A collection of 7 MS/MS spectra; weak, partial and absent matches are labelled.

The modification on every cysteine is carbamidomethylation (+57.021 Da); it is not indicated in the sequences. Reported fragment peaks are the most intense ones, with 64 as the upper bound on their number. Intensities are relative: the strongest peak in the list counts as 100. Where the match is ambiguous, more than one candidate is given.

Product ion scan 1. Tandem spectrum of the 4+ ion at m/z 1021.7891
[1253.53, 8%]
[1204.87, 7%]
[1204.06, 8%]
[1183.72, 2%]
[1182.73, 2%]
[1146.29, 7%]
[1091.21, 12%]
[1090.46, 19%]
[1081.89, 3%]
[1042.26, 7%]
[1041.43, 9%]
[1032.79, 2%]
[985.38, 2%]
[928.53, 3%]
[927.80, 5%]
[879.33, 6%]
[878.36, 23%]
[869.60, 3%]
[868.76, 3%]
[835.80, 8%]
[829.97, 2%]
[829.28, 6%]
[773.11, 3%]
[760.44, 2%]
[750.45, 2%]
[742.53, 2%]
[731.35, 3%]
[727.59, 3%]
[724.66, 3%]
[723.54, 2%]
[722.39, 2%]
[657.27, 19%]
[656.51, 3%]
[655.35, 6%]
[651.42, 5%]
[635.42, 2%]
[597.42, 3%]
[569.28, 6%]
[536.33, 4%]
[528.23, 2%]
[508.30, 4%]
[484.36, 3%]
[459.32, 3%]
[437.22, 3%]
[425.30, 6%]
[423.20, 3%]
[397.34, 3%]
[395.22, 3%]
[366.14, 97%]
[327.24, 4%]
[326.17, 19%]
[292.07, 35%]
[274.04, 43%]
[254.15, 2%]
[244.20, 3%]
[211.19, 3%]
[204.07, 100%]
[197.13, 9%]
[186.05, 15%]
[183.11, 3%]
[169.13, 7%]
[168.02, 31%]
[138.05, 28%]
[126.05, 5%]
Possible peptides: no reliable match

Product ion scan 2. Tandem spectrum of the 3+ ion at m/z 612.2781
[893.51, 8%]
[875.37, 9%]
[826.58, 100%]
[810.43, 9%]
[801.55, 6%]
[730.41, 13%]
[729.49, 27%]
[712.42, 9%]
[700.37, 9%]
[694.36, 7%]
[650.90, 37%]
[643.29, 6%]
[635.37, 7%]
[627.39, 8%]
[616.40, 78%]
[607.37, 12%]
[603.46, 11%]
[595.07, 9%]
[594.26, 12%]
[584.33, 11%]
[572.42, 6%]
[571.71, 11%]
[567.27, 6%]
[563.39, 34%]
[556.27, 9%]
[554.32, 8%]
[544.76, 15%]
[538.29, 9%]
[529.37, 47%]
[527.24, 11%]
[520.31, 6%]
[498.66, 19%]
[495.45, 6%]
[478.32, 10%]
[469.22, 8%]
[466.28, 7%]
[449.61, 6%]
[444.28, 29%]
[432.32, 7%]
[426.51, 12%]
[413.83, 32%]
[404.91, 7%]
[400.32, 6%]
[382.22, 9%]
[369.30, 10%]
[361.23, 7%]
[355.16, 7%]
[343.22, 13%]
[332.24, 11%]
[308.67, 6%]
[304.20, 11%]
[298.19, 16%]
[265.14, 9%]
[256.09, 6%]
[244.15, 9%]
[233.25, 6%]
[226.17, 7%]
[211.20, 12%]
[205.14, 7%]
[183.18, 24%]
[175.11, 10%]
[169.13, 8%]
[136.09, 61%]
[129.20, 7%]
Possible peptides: none found

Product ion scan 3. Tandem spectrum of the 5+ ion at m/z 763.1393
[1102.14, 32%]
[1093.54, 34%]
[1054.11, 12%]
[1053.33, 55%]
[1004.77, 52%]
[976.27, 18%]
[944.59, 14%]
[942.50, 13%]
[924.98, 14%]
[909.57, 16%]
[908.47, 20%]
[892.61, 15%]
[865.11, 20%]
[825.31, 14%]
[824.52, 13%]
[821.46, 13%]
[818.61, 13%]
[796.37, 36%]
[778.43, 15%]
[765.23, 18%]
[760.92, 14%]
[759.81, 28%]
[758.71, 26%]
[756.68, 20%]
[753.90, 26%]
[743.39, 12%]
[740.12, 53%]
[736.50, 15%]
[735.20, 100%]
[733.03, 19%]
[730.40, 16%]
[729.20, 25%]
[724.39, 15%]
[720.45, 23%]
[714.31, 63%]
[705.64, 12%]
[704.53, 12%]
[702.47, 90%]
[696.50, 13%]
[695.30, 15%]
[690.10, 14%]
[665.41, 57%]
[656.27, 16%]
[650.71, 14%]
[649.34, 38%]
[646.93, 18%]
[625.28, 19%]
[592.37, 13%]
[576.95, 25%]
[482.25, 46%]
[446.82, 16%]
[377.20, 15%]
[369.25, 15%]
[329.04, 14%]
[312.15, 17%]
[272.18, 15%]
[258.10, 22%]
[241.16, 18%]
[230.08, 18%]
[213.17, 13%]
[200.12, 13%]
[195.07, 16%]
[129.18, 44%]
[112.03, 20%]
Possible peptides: no reliable match

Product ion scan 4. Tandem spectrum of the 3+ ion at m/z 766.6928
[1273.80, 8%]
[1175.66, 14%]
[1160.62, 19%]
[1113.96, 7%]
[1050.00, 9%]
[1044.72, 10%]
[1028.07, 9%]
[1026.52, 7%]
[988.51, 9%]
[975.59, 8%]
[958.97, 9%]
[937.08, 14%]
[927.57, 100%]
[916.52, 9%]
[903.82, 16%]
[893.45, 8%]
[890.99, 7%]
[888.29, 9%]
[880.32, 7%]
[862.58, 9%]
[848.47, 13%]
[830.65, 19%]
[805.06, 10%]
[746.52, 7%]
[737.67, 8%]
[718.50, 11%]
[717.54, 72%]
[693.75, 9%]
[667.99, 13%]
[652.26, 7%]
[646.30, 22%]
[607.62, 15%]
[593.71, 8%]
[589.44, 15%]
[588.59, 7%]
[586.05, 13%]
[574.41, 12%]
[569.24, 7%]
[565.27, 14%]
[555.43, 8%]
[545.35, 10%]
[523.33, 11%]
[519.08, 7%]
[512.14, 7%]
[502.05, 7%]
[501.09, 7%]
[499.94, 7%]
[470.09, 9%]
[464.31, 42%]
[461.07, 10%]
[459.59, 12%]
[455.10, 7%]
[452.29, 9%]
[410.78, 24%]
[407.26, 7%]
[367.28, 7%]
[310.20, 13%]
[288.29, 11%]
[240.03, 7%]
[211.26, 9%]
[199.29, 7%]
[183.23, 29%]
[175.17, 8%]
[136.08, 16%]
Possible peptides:
1. EPT[Phospho]PSIASDIS[Phospho]LPIATQELR - uncertain, 60%
2. EPTPSIAS[Phospho]DIS[Phospho]LPIATQELR - outside chance, 20%
3. EPTPS[Phospho]IASDIS[Phospho]LPIATQELR - outside chance, 10%
4. EPT[Phospho]PSIAS[Phospho]DISLPIATQELR - outside chance, 10%
Too few site-determining ions to place the modification firmly.
Source protein: Extended synaptotagmin-2 (ESYT2, A0FGR8)
Protein's organism: Homo sapiens
Explained peaks (first sequence): {"y1": 175.17, "a2": 199.29, "y2": 288.29, "b3-98": 310.20, "b4-98": 407.26, "y8^2": 464.31, "y4": 545.35, "y10-98^2": 555.43, "b5-18": 574.41, "y5": 646.30, "y6": 717.54, "y15-98^2": 805.06, "y7": 830.65, "y16-98^2": 848.47, "b9-98": 880.32, "y8": 927.57, "y17-18^2": 937.08, "b11-98": 1160.62, "b12-98": 1273.80}

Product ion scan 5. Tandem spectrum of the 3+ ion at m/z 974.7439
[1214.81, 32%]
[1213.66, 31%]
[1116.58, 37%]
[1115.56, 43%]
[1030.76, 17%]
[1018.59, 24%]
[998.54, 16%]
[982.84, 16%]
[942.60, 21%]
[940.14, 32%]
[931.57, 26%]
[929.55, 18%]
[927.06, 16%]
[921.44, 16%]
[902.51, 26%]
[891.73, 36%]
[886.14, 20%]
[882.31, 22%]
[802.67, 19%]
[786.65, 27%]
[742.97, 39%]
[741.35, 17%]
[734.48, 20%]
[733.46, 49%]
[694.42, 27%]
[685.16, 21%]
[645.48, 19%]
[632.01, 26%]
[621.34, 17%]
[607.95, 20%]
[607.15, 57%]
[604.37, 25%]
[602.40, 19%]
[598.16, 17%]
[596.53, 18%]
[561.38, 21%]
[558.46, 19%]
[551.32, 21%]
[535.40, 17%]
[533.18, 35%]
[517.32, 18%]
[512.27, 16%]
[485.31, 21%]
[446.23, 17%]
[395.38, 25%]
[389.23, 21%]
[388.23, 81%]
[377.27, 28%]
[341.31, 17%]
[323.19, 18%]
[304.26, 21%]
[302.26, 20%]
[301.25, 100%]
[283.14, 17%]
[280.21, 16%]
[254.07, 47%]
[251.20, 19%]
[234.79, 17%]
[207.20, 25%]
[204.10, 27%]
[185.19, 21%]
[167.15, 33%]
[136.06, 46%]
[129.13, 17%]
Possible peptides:
1. AYSYFASSS[Phospho]PPLSPSSPSES[Phospho]PTFSPGK - uncertain, 50%
2. AYSYFAS[Phospho]SSPPLSPSSPSES[Phospho]PTFSPGK - outside chance, 15%
3. AYSYFASS[Phospho]SPPLSPSSPSES[Phospho]PTFSPGK - outside chance, 15%
4. AYSYFASSSPPLS[Phospho]PSSPSES[Phospho]PTFSPGK - outside chance, 10%
Too few site-determining ions to place the modification firmly.
Source protein: Protein bassoon (BSN, Q9UPA5)
Protein's organism: Homo sapiens
Explained peaks (first sequence): {"y1-18": 129.13, "immonium Y": 136.06, "y2": 204.10, "a2": 207.20, "y3-18": 283.14, "y3": 301.25, "b3-18": 304.26, "y4": 388.23, "y4+i": 389.23, "b4": 485.31, "y5-18": 517.32, "y5": 535.40, "a5": 604.37, "y13-98^2": 645.48, "y13^2": 694.42, "y7": 733.46, "y7+i": 734.48, "y14^2": 742.97, "y15^2": 786.65, "y17^2": 891.73, "y18^2": 940.14, "y10-98": 1018.59, "y11-98": 1115.56, "y11": 1213.66}

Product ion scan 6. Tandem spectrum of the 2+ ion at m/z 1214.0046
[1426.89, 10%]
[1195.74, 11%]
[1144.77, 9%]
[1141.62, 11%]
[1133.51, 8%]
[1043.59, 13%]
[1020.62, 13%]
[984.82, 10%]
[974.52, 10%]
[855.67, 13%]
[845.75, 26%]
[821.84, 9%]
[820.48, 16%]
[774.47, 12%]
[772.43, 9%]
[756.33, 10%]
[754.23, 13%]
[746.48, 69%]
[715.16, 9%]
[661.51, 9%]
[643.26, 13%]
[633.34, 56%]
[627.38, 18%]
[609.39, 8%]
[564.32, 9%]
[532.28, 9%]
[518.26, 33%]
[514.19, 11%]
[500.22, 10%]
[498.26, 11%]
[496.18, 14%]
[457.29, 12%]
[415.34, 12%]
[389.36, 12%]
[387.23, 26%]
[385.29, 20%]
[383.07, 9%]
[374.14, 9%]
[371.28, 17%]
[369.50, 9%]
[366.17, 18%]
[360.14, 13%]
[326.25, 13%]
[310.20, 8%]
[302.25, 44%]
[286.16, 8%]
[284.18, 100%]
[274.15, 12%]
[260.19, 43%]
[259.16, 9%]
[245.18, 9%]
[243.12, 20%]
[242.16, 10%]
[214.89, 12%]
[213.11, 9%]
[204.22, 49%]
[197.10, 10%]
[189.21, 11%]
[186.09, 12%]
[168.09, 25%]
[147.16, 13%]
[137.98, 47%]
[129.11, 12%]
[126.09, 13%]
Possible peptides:
1. TSLITEEEDS[Phospho]TS[Phospho]EVLDEELK - favoured, 65%
2. TSLITEEEDST[Phospho]S[Phospho]EVLDEELK - outside chance, 15%
3. TSLITEEEDS[Phospho]T[Phospho]SEVLDEELK - outside chance, 10%
4. TSLIT[Phospho]EEEDSTS[Phospho]EVLDEELK - outside chance, 5%
Too few site-determining ions to place the modification firmly.
Source protein: Soluble lamin-associated protein of 75 kDa (FAM169A, Q9Y6X4)
Protein's organism: Homo sapiens
Explained peaks (first sequence): {"y1-18": 129.11, "y1": 147.16, "b2": 189.21, "y2-18": 242.16, "y2": 260.19, "a3": 274.15, "b3-18": 284.18, "b3": 302.25, "y3-18": 371.28, "a4": 387.23, "y3": 389.36, "b4": 415.34, "b5-18": 498.26, "y4": 518.26, "b6-18": 627.38, "y5": 633.34, "y6": 746.48, "b7-18": 756.33, "b7": 774.47, "y8": 974.52, "y9-98": 1043.59, "y9": 1141.62}

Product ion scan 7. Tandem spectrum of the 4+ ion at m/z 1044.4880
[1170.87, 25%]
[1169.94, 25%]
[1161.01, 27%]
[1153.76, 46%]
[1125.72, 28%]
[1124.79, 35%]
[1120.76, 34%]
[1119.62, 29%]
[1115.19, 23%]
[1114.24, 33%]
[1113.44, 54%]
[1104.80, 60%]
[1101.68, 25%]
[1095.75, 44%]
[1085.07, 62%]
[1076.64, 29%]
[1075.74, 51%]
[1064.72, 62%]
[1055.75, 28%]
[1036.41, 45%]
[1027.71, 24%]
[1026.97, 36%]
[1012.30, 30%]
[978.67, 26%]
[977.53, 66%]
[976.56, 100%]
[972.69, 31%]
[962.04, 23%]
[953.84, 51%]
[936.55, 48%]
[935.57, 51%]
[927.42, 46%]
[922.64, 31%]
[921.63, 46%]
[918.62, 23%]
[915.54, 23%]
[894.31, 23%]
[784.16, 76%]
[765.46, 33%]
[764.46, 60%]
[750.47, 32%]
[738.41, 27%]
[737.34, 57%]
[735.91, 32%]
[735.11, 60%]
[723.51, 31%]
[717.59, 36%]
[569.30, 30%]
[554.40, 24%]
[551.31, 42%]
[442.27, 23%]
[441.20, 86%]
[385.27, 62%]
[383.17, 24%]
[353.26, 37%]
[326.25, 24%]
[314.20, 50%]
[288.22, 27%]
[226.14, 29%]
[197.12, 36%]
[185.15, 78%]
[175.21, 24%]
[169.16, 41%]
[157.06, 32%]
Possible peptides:
1. LAEAPSPAPTPSPT[Phospho]PVEDLGPQTSTSPGRLS[Phospho]PDFAEELR - uncertain, 40%
2. LAEAPSPAPTPS[Phospho]PTPVEDLGPQTSTSPGRLS[Phospho]PDFAEELR - outside chance, 15%
3. LAEAPSPAPTPSPTPVEDLGPQTSTS[Phospho]PGRLS[Phospho]PDFAEELR - outside chance, 10%
4. LAEAPSPAPTPSPT[Phospho]PVEDLGPQTSTS[Phospho]PGRLSPDFAEELR - outside chance, 10%
5. another sequence or form - outside chance, 25%
Too few site-determining ions to place the modification firmly.
Explained peaks (first sequence): {"y1": 175.21, "b2": 185.15, "y2": 288.22, "b3": 314.20, "b4": 385.27, "b6-18": 551.31, "b6": 569.30, "y19^3": 723.51, "b8": 737.34, "b8+i": 738.41, "y6": 764.46, "y6+i": 765.46, "y16^2": 921.63, "b10": 935.57, "y8": 976.56, "y8+i": 977.53, "b12-18": 1101.68, "y20^2": 1113.44, "b12": 1119.62, "y21^2": 1169.94}

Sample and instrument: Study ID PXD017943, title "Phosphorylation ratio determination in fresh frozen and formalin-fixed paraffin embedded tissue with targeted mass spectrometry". The origin of the sample is Homo sapiens. Data were collected on Orbitrap Fusion Lumos. Fragments were measured at unit resolution, so match them within 0.5 m/z.